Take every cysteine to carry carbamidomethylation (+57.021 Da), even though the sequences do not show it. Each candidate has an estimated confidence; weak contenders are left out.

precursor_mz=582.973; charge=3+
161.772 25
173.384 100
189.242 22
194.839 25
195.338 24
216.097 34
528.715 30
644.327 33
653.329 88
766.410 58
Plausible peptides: {"SQLLPAHGTPTAGFHGR": "60%"}
Annotated peaks:
644.327,y(6)
653.329,y(13)++
766.410,y(15)++
216.097,b(2)

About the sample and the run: organism=Ferrimicrobium acidiphilum DSM 19497. Recorded for this sample: strain: DSM 19497; material: cells. The protease here was trypsin. Measured on Orbitrap Fusion (HCD).